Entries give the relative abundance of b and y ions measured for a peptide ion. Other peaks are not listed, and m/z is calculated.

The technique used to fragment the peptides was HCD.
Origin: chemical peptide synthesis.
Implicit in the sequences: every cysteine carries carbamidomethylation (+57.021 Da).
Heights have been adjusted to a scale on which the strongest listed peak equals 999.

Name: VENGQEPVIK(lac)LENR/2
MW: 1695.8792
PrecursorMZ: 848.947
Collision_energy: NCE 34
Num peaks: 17
175.119 340 y1
229.118 269 b2
289.162 190 y2
343.161 56 b3
400.183 66 b4
418.204 151 y3
528.241 40 b5
531.289 291 y4
657.284 29 b6
731.405 323 y5
754.337 22 b7
844.489 208 y6
943.557 36 y7
1040.610 999 y8
1169.652 225 y9
1297.711 35 y10
1354.733 35 y11

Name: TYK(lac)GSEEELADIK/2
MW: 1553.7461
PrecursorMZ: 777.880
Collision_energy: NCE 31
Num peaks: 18
147.113 999 y1
260.197 682 y2
265.118 170 b2
375.224 588 y3
446.261 368 y4
465.234 331 b3
522.256 30 b4
559.345 109 y5
645.825 96 y11^2
688.388 58 y6
727.357 10 y12^2
817.430 75 y7
946.473 79 y8
996.416 9 b8
1033.505 85 y9
1090.526 551 y10
1109.500 43 b9
1290.642 281 y11

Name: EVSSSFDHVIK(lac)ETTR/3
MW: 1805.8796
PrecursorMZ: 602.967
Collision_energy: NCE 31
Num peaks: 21
175.119 677 y1
189.111 71 y3^2
229.118 364 b2
276.167 109 y2
353.690 74 y5^2
377.214 64 y3
494.722 49 b9^2
506.257 287 y4
528.296 209 y8^2
585.809 111 y9^2
659.344 200 y10^2
702.859 539 y11^2
706.373 254 y5
746.376 297 y12^2
766.367 25 b13^2
789.892 999 y13^2
839.426 11 y14^2
918.525 147 y7
1055.584 45 y8
1170.611 37 y9
1317.680 8 y10

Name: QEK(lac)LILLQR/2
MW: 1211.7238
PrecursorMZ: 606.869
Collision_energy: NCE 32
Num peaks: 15
175.119 583 y1
265.176 5 y4^2
303.178 336 y2
416.262 586 y3
458.225 176 b3
478.319 70 y7^2
529.346 999 y4
571.309 67 b4
642.430 945 y5
684.393 59 b5
755.514 988 y6
797.477 17 b6
955.630 387 y7
1038.619 7 b8
1084.672 42 y8

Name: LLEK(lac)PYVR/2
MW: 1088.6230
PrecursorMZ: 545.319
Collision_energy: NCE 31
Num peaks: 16
175.119 997 y1
227.175 501 b2
267.655 45 y4^2
327.197 11 b5^2
356.218 98 b3
367.713 76 y5^2
432.235 19 y6^2
437.251 48 y3
488.777 33 y7^2
534.303 999 y4
556.334 39 b4
734.420 509 y5
816.450 32 b6
863.462 843 y6
915.519 20 b7
976.546 190 y7

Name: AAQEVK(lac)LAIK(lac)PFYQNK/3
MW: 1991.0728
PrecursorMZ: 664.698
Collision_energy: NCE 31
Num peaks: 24
131.081 93 y2^2
136.074 480 imm. Y
143.081 168 b2
147.113 204 y1
195.111 60 y3^2
261.156 164 y2
271.140 91 b3
350.187 84 b6^2
389.214 57 y3
398.703 116 y6^2
400.183 48 b4
499.251 147 b5
552.278 107 y4
699.367 359 b6
747.422 28 y11^2
796.399 999 y6
802.440 69 b13^2
812.451 89 b7
861.477 11 y13^2
866.469 82 b14^2
883.488 149 b8
923.491 262 b15^2
996.515 166 y7
1180.636 58 y9

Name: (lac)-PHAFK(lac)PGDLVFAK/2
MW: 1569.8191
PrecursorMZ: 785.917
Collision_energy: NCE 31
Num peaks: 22
147.113 357 y1
170.081 330 b1
218.150 211 y2
307.140 999 b2
365.218 473 y3
375.213 134 y7^2
378.177 603 b3
464.287 110 y4
525.246 654 b4
554.277 113 b9^2
577.371 108 y5
701.380 122 y12^2
725.362 672 b5
822.414 12 b6
846.472 779 y8
994.463 178 b8
1046.588 242 y9
1107.547 102 b9
1193.656 135 y10
1206.615 108 b10
1264.694 117 y11
1401.753 127 y12

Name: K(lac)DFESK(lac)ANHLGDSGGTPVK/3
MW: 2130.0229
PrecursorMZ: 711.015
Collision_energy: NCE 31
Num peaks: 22
147.113 728 y1
246.181 177 y2
316.150 999 b2
343.234 423 y3
444.282 68 y4
463.219 434 b3
534.278 84 y11^2
591.299 31 y12^2
626.818 187 y13^2
679.293 289 b5
726.876 42 y14^2
760.384 26 y8
770.392 771 y15^2
787.360 25 b13^2
817.405 485 y9
834.913 503 y16^2
908.447 909 y17^2
930.489 441 y10
965.961 843 y18^2
1067.548 39 y11
1181.591 364 y12
1201.548 92 b9

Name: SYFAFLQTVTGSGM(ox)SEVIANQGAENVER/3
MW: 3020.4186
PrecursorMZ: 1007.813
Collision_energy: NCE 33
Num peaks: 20
175.119 571 y1
251.103 240 b2
304.162 229 y2
398.171 250 b3
403.230 78 y3
469.208 174 b4
517.273 198 y4
616.277 159 b5
650.336 78 y12^2
717.353 144 y6
729.361 162 b6
774.374 725 y7
902.433 273 y8
1016.476 605 y9
1057.535 181 b9
1087.513 999 y10
1200.597 716 y11
1277.116 489 y24^2
1299.665 224 y12
1428.708 287 y13

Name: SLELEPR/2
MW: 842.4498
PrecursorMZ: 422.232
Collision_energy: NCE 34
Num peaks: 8
175.119 238 y1
201.123 293 b2
272.172 999 y2
330.166 53 b3
401.214 112 y3
514.298 445 y4
643.341 996 y5
756.425 23 y6

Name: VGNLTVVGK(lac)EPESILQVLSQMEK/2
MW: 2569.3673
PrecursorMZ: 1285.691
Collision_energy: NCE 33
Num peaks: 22
147.113 155 y1
157.097 144 b2
271.140 970 b3
276.155 152 y2
384.224 340 b4
407.196 271 y3
485.272 351 b5
535.254 199 y4
584.340 360 b6
622.286 685 y5
683.409 109 b7
735.371 999 y6
740.430 99 b8
834.439 579 y7
962.498 364 y8
1075.582 577 y9
1188.666 79 y10
1275.698 245 y11
1501.793 968 y13
1630.836 290 y14
1887.973 296 y16
1987.042 166 y17